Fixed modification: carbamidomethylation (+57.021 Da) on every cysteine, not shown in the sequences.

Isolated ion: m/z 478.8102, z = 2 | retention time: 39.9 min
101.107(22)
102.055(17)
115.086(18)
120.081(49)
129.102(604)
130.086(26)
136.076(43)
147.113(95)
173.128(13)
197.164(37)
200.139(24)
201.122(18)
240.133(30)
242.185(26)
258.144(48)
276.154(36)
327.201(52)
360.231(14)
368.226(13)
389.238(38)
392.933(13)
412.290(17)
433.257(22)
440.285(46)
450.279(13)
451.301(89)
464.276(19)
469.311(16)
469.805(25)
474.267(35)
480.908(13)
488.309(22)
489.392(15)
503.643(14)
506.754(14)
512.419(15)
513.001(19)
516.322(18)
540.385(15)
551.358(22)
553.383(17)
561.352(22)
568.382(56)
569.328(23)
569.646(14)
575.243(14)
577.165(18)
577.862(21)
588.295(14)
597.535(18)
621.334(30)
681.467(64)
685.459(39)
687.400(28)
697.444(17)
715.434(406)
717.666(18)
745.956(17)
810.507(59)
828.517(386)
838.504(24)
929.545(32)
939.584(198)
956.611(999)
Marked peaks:
147.113 y_1 +K
276.154 y_2 +E
389.238 y_3 +I
488.309 y_4 +V
715.434 y_7 +GGL
828.517 y_8 +L
242.185 b_2 +KL
469.311 b_5 +GGL
568.382 b_6 +V
681.467 b_7 +I
810.507 b_8 +E
129.102 y_1-H2O
130.086 y_1-NH3
258.144 y_2-H2O
451.301 b_5-H2O
551.358 b_6-NH3
101.107 a_1
540.385 a_6
469.805 parent-H2O++
956.611 parent
327.201 int. GGLV
102.055 immonium E
Call: KLGGLVIEK
Confidence in the match: confident, 99%
Mods: none; Elemental formula: C44H81N11O12; Explained intensity: 74%; Bonds covered: 6 of 8; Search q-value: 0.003; Protein match: DNA topoisomerase 2-binding protein 1 (TOPBP1, Q92547); Protein positions: 1289-1297; Protein's organism: Homo sapiens

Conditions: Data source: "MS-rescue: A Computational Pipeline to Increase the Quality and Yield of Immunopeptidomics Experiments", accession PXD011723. Species of origin: Homo sapiens. Immunopeptidomics of the Jurkat T-cell leukemia line, in which HLA class I peptides were isolated after cell lysis with different detergents at concentrations above or below their critical micelle concentration. The data serve to test a computational pipeline that refines peptide-spectrum assignment using the HLA allele binding specificities of the cell line. Proteolytic digestion was not part of the sample preparation. The measurements were made on Orbitrap Fusion Lumos.